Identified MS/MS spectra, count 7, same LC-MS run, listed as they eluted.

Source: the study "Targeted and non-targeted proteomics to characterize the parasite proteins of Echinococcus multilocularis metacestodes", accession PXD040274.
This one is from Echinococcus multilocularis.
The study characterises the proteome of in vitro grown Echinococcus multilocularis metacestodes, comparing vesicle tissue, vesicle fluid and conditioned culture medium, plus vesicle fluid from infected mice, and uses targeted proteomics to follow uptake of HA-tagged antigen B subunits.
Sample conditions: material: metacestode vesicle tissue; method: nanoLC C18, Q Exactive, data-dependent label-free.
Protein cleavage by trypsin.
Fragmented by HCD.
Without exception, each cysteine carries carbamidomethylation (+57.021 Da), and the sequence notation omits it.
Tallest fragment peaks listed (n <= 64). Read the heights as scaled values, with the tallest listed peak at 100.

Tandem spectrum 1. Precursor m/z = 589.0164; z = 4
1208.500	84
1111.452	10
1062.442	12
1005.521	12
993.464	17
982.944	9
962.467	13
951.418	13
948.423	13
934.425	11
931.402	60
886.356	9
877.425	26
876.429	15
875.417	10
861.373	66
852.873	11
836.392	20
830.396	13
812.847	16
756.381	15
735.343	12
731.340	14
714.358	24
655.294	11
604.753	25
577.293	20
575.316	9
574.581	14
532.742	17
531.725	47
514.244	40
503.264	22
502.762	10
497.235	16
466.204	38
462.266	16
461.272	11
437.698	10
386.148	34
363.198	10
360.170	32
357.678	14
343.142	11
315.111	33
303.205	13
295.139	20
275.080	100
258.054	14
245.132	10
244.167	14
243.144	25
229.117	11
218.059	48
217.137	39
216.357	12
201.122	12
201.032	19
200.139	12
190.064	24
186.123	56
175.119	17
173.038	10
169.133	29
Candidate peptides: {"CGGIGGKPGCAKPCDTCNGTGVK selected as M+2": "very high, 99%"}
PTMs: only the fixed ones | Cleavages seen: 13 of 22
Identified fragments:
1208.500	84 y11
1111.452	10 y10
1062.442	12 n/a
1005.521	12 n/a
993.464	17 n/a
982.944	9 n/a
962.467	13 n/a
951.418	13 y9
948.423	13 n/a
934.425	11 n/a
931.402	60 n/a
886.356	9 n/a
877.425	26 n/a
876.429	15 n/a
875.417	10 n/a
861.373	66 y16^2
852.873	11 n/a
836.392	20 y8
830.396	13 n/a
812.847	16 y15^2
756.381	15 n/a
735.343	12 y7
731.340	14 n/a
714.358	24 n/a
655.294	11 y19^3
604.753	25 y11^2
577.293	20 n/a
575.316	9 y6
574.581	14 y16^3
532.742	17 n/a
531.725	47 n/a
514.244	40 internal-PGCAK
503.264	22 n/a
502.762	10 n/a
497.235	16 n/a
466.204	38 n/a
462.266	16 n/a
461.272	11 y5
437.698	10 n/a
386.148	34 internal-PGCA
363.198	10 n/a
360.170	32 internal-CAK
357.678	14 n/a
343.142	11 n/a
315.111	33 internal-PGC
303.205	13 y3
295.139	20 n/a
275.080	100 b3
258.054	14 n/a
245.132	10 n/a
244.167	14 n/a
243.144	25 internal-GGK
229.117	11 n/a
218.059	48 b2
217.137	39 n/a
216.357	12 n/a
201.122	12 n/a
201.032	19 n/a
200.139	12 n/a
190.064	24 a2
186.123	56 n/a
175.119	17 n/a
173.038	10 n/a
169.133	29 n/a

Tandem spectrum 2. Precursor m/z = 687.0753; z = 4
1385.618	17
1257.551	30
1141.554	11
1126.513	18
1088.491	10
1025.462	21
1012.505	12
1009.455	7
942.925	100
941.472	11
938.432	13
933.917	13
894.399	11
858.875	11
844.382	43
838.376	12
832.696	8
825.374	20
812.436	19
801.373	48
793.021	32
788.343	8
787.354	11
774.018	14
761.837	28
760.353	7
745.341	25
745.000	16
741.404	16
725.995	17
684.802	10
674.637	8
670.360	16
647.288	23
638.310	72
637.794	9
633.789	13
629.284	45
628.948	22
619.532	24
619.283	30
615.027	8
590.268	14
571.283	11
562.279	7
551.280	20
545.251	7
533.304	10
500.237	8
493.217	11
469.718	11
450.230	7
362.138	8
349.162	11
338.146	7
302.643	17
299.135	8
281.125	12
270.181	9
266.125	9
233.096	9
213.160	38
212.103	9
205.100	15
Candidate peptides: {"VLGPGSGPGHPAGHHQMTSHYSTSSTR selected as M+2": "very high, 99%"}
PTMs: none | Cleavages seen: 20 of 26
Identified fragments:
1385.618	17 y12
1257.551	30 y11
1141.554	11 n/a
1126.513	18 y10
1088.491	10 y20^2
1025.462	21 y9
1012.505	12 n/a
1009.455	7 n/a
942.925	100 y17^2
941.472	11 n/a
938.432	13 y8
933.917	13 y17-18^2
894.399	11 y16^2
858.875	11 y15^2
844.382	43 y25^3
838.376	12 n/a
832.696	8 n/a
825.374	20 y24^3
812.436	19 n/a
801.373	48 y7
793.021	32 y23^3
788.343	8 n/a
787.354	11 n/a
774.018	14 y22^3
761.837	28 y13^2
760.353	7 n/a
745.341	25 n/a
745.000	16 y21^3
741.404	16 n/a
725.995	17 y20^3
684.802	10 y12-17^2
674.637	8 y18^3
670.360	16 n/a
647.288	23 n/a
638.310	72 y6
637.794	9 n/a
633.789	13 n/a
629.284	45 y11^2
628.948	22 y17^3
619.532	24 y24^4+i
619.283	30 y24^4
615.027	8 n/a
590.268	14 n/a
571.283	11 n/a
562.279	7 n/a
551.280	20 y5
545.251	7 n/a
533.304	10 n/a
500.237	8 internal-PAGHH
493.217	11 n/a
469.718	11 y8^2
450.230	7 y4
362.138	8 n/a
349.162	11 internal-GPGH
338.146	7 n/a
302.643	17 n/a
299.135	8 internal-GPGS
281.125	12 n/a
270.181	9 b3
266.125	9 internal-HQ
233.096	9 internal-MT
213.160	38 b2
212.103	9 internal-GPG
205.100	15 internal-MT-28

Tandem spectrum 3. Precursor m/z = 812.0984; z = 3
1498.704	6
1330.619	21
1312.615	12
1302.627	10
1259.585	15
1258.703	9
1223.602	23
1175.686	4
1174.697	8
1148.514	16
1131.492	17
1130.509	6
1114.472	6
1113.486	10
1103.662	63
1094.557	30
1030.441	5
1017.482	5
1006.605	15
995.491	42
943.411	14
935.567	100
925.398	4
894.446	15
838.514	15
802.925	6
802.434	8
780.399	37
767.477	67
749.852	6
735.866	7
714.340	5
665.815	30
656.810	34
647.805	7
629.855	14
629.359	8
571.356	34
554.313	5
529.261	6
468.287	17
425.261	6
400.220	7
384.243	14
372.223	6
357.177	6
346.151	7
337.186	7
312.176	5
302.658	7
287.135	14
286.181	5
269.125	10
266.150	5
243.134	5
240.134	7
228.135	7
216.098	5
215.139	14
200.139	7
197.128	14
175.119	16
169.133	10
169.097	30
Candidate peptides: {"ELNEGREDSTKAPAPAPVPVTVR selected as M+1": "very high, 99%"}
PTMs: none | Cleavages seen: 13 of 22
Identified fragments:
1498.704	6 b14
1330.619	21 b12
1312.615	12 b12-18
1302.627	10 a12
1259.585	15 b11
1258.703	9 n/a
1223.602	23 n/a
1175.686	4 n/a
1174.697	8 y12
1148.514	16 n/a
1131.492	17 b10
1130.509	6 n/a
1114.472	6 b10-17
1113.486	10 b10-18
1103.662	63 y11
1094.557	30 n/a
1030.441	5 b9
1017.482	5 n/a
1006.605	15 y10
995.491	42 n/a
943.411	14 b8
935.567	100 y9
925.398	4 b8-18
894.446	15 n/a
838.514	15 y8
802.925	6 n/a
802.434	8 n/a
780.399	37 n/a
767.477	67 y7
749.852	6 n/a
735.866	7 n/a
714.340	5 b13^2
665.815	30 b12^2
656.810	34 b12-18^2
647.805	7 n/a
629.855	14 n/a
629.359	8 n/a
571.356	34 y5
554.313	5 n/a
529.261	6 n/a
468.287	17 y9^2
425.261	6 n/a
400.220	7 n/a
384.243	14 y7^2
372.223	6 n/a
357.177	6 b3
346.151	7 n/a
337.186	7 internal-APAP
312.176	5 n/a
302.658	7 n/a
287.135	14 n/a
286.181	5 y5^2
269.125	10 n/a
266.150	5 internal-PAP
243.134	5 b2
240.134	7 internal-APA
228.135	7 internal-LN
216.098	5 n/a
215.139	14 a2
200.139	7 internal-KA
197.128	14 internal-PV
175.119	16 y1
169.133	10 internal-PV-28
169.097	30 internal-AP

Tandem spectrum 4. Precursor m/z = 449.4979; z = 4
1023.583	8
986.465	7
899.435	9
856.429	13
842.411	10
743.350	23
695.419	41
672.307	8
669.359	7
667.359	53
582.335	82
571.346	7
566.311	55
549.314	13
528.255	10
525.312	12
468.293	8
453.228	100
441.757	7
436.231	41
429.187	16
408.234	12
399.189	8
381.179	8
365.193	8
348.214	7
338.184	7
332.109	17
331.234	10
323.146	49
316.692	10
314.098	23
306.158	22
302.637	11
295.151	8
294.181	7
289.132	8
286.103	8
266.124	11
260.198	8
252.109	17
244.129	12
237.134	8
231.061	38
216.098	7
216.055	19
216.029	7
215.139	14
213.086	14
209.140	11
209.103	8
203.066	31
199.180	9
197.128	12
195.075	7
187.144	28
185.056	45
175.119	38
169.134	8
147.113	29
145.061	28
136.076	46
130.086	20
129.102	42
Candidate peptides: {"SGVYQHVSGALLGGHAIK selected as M+1": "very high, 99%"}
PTMs: none | Cleavages seen: 11 of 17
Identified fragments:
1023.583	8 n/a
986.465	7 b10
899.435	9 n/a
856.429	13 n/a
842.411	10 n/a
743.350	23 n/a
695.419	41 y7
672.307	8 b6
669.359	7 n/a
667.359	53 n/a
582.335	82 y6
571.346	7 n/a
566.311	55 n/a
549.314	13 n/a
528.255	10 internal-VYQH
525.312	12 y5
468.293	8 y4
453.228	100 n/a
441.757	7 n/a
436.231	41 n/a
429.187	16 internal-YQH
408.234	12 n/a
399.189	8 n/a
381.179	8 n/a
365.193	8 internal-QHV
348.214	7 y7^2
338.184	7 n/a
332.109	17 n/a
331.234	10 y3
323.146	49 internal-GGHA
316.692	10 n/a
314.098	23 n/a
306.158	22 n/a
302.637	11 n/a
295.151	8 n/a
294.181	7 n/a
289.132	8 n/a
286.103	8 n/a
266.124	11 internal-GHA
260.198	8 y2
252.109	17 internal-GGH
244.129	12 b3
237.134	8 n/a
231.061	38 n/a
216.098	7 internal-SGA
216.055	19 n/a
216.029	7 n/a
215.139	14 n/a
213.086	14 n/a
209.140	11 n/a
209.103	8 n/a
203.066	31 n/a
199.180	9 n/a
197.128	12 n/a
195.075	7 n/a
187.144	28 n/a
185.056	45 n/a
175.119	38 n/a
169.134	8 n/a
147.113	29 y1
145.061	28 b2
136.076	46 imm Y
130.086	20 y1-17
129.102	42 y1-18

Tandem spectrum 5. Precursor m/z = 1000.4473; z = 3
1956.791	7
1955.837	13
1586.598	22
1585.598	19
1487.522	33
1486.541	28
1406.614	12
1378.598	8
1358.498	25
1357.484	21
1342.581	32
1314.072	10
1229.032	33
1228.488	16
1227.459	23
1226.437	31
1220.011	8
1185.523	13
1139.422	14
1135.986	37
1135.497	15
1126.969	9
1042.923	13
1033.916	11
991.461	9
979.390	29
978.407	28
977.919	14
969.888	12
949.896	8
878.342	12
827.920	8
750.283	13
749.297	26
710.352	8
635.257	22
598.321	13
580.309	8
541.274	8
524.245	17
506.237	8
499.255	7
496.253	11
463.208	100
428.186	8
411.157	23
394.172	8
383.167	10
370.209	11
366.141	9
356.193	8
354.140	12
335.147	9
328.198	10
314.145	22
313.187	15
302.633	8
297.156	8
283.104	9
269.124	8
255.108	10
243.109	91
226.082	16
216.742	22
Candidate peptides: {"NAGAGGLSVSVEGPSKVEMSCTENGDGACR selected as M+3": "high, 90%", "NAGAGGLSVSVEGPSKVEMSCTEN[Deamidated]GDGACR selected as M+2": "very low, 10%"}
The extra dalton could be deamidation or an isotope peak.
PTMs: only the fixed ones | Cleavages seen: 17 of 29
Identified fragments for the first candidate:
1956.791	7 n/a
1955.837	13 n/a
1586.598	22 y14+i
1585.598	19 y14
1487.522	33 n/a
1486.541	28 y13
1406.614	12 n/a
1378.598	8 n/a
1358.498	25 y12+i
1357.484	21 y12
1342.581	32 n/a
1314.072	10 n/a
1229.032	33 n/a
1228.488	16 n/a
1227.459	23 n/a
1226.437	31 y11
1220.011	8 y23-17^2
1185.523	13 n/a
1139.422	14 y10
1135.986	37 n/a
1135.497	15 y21^2
1126.969	9 y21-17^2
1042.923	13 n/a
1033.916	11 y19-17^2
991.461	9 n/a
979.390	29 y9
978.407	28 n/a
977.919	14 y18^2
969.888	12 n/a
949.896	8 n/a
878.342	12 y8
827.920	8 n/a
750.283	13 n/a
749.297	26 y7
710.352	8 b9-17
635.257	22 y6
598.321	13 n/a
580.309	8 n/a
541.274	8 b7
524.245	17 b7-17
506.237	8 n/a
499.255	7 n/a
496.253	11 n/a
463.208	100 y4
428.186	8 b6
411.157	23 b6-17
394.172	8 n/a
383.167	10 n/a
370.209	11 internal-GPSK
366.141	9 y7-18^2
356.193	8 n/a
354.140	12 b5-17
335.147	9 y2
328.198	10 n/a
314.145	22 b4
313.187	15 internal-PSK
302.633	8 n/a
297.156	8 n/a
283.104	9 n/a
269.124	8 n/a
255.108	10 n/a
243.109	91 b3
226.082	16 b3-17
216.742	22 n/a

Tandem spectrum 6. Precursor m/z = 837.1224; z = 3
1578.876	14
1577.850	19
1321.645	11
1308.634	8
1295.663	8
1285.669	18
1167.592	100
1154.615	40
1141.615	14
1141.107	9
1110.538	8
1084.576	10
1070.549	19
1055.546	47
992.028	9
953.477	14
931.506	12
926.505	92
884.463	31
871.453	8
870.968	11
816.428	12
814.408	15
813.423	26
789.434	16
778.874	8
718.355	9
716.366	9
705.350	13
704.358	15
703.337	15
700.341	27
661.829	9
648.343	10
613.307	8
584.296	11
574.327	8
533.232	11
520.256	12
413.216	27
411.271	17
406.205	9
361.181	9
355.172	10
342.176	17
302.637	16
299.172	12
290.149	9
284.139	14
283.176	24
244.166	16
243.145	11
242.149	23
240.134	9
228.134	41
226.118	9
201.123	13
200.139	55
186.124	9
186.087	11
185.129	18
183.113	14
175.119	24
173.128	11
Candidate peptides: {"NLNAINKYPGKKPWALSFSFGR selected as M+1": "very high, 99%"}
PTMs: none | Cleavages seen: 14 of 21
Identified fragments:
1578.876	14 n/a
1577.850	19 y14
1321.645	11 n/a
1308.634	8 n/a
1295.663	8 n/a
1285.669	18 n/a
1167.592	100 y10
1154.615	40 n/a
1141.615	14 y20^2+i
1141.107	9 y20^2
1110.538	8 n/a
1084.576	10 n/a
1070.549	19 y9
1055.546	47 n/a
992.028	9 y17^2
953.477	14 n/a
931.506	12 b8
926.505	92 y16-17^2
884.463	31 y8
871.453	8 n/a
870.968	11 y15^2
816.428	12 n/a
814.408	15 n/a
813.423	26 y7
789.434	16 y14^2
778.874	8 n/a
718.355	9 n/a
716.366	9 n/a
705.350	13 n/a
704.358	15 n/a
703.337	15 n/a
700.341	27 y6
661.829	9 n/a
648.343	10 y11^2
613.307	8 y5
584.296	11 y10^2
574.327	8 n/a
533.232	11 n/a
520.256	12 n/a
413.216	27 b4
411.271	17 internal-PGKK
406.205	9 internal-NKY
361.181	9 n/a
355.172	10 n/a
342.176	17 b3
302.637	16 n/a
299.172	12 internal-LNA
290.149	9 n/a
284.139	14 internal-PW
283.176	24 internal-PGK
244.166	16 n/a
243.145	11 internal-NK
242.149	23 n/a
240.134	9 n/a
228.134	41 b2
226.118	9 n/a
201.123	13 internal-LS
200.139	55 a2
186.124	9 internal-GK
186.087	11 internal-NA
185.129	18 internal-AI
183.113	14 internal-LS-18
175.119	24 y1
173.128	11 internal-LS-28

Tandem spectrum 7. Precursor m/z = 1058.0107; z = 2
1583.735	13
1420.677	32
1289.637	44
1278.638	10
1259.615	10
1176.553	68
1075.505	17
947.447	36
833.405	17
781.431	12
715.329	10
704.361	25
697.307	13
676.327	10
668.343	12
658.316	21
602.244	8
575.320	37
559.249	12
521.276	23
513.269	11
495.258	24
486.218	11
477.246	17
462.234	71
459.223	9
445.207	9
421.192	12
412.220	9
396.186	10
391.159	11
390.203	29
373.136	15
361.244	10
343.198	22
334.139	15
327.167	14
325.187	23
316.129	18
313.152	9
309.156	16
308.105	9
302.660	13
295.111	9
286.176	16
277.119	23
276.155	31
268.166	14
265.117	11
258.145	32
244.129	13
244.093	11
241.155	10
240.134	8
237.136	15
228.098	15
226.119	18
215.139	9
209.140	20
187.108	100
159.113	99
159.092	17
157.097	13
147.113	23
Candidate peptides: {"SVVGSTYMLTQNEELWEK selected as M+1": "very high, 99%"}
PTMs: none | Cleavages seen: 15 of 17
Identified fragments:
1583.735	13 y12
1420.677	32 y11
1289.637	44 y10
1278.638	10 n/a
1259.615	10 n/a
1176.553	68 y9
1075.505	17 y8
947.447	36 y7
833.405	17 y6
781.431	12 n/a
715.329	10 n/a
704.361	25 y5
697.307	13 n/a
676.327	10 b7-18
668.343	12 n/a
658.316	21 n/a
602.244	8 n/a
575.320	37 y4
559.249	12 n/a
521.276	23 n/a
513.269	11 b6-18
495.258	24 n/a
486.218	11 internal-NEEL
477.246	17 n/a
462.234	71 y3
459.223	9 n/a
445.207	9 y3-17
421.192	12 n/a
412.220	9 b5-18
396.186	10 n/a
391.159	11 n/a
390.203	29 n/a
373.136	15 internal-NEE
361.244	10 n/a
343.198	22 b4
334.139	15 n/a
327.167	14 n/a
325.187	23 b4-18
316.129	18 internal-WE
313.152	9 n/a
309.156	16 n/a
308.105	9 n/a
302.660	13 n/a
295.111	9 internal-YM
286.176	16 b3
277.119	23 n/a
276.155	31 y2
268.166	14 b3-18
265.117	11 internal-TY
258.145	32 y2-18
244.129	13 internal-VGS
244.093	11 internal-NE
241.155	10 n/a
240.134	8 n/a
237.136	15 n/a
228.098	15 n/a
226.119	18 internal-VGS-18
215.139	9 internal-LT
209.140	20 n/a
187.108	100 b2
159.113	99 a2
159.092	17 imm W
157.097	13 internal-VG
147.113	23 y1